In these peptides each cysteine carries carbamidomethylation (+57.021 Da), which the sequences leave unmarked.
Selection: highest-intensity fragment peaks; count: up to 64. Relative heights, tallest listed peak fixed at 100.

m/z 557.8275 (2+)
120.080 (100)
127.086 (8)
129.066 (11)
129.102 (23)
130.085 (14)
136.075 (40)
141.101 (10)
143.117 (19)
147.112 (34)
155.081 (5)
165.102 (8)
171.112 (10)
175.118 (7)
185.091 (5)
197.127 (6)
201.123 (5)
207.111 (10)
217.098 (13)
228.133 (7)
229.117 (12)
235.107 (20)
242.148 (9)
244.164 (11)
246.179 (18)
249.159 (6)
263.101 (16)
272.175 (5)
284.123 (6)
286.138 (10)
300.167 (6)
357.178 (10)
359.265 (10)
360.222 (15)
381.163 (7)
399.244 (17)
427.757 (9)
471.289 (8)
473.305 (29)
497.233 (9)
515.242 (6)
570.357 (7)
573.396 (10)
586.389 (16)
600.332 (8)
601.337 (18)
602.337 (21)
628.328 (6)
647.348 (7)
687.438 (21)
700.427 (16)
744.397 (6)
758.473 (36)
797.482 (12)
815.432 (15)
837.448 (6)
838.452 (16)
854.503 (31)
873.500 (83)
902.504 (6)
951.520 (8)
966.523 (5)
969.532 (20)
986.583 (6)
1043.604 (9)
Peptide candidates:
* AGLDANTLLVK (99%)
PTMs: none | Elemental formula: C49H87N13O16 | Mass error: +1.0 ppm | Share of listed intensity explained: 32% | Cleavages seen: 9 of 10 | Protein's organism: Caenorhabditis elegans | Measured neutral mass: 1113.640 Da
What each peak is:
120.080 (100) <?>
127.086 (8) <?>
129.066 (11) <b2>
129.102 (23) <y1-H2O>
130.085 (14) <y1-NH3>
136.075 (40) <?>
141.101 (10) <?>
143.117 (19) <?>
147.112 (34) <y1>
155.081 (5) <?>
165.102 (8) <?>
171.112 (10) <?>
175.118 (7) <?>
185.091 (5) <?>
197.127 (6) <?>
201.123 (5) <?>
207.111 (10) <?>
217.098 (13) <?>
228.133 (7) <?>
229.117 (12) <?>
235.107 (20) <?>
242.148 (9) <b3>
244.164 (11) <?>
246.179 (18) <y2>
249.159 (6) <?>
263.101 (16) <?>
272.175 (5) <?>
284.123 (6) <?>
286.138 (10) <int GLD>
300.167 (6) <?>
357.178 (10) <b4>
359.265 (10) <y3>
360.222 (15) <?>
381.163 (7) <?>
399.244 (17) <?>
427.757 (9) <?>
471.289 (8) <?>
473.305 (29) <?>
497.233 (9) <?>
515.242 (6) <?>
570.357 (7) <?>
573.396 (10) <y5>
586.389 (16) <?>
600.332 (8) <?>
601.337 (18) <?>
602.337 (21) <?>
628.328 (6) <?>
647.348 (7) <?>
687.438 (21) <y6>
700.427 (16) <?>
744.397 (6) <?>
758.473 (36) <y7>
797.482 (12) <?>
815.432 (15) <?>
837.448 (6) <?>
838.452 (16) <?>
854.503 (31) <?>
873.500 (83) <y8>
902.504 (6) <?>
951.520 (8) <b10-NH3>
966.523 (5) <?>
969.532 (20) <?>
986.583 (6) <y9>
1043.604 (9) <y10>

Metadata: Sample from Caenorhabditis elegans. Conditions of this sample: material: embryos; treatment: heat stress (26 °C); extract: GFP-Trap immunoprecipitation. Peptides were generated by digestion with trypsin. Acquisition details: instrument Orbitrap Exploris 480, fragmentation HCD.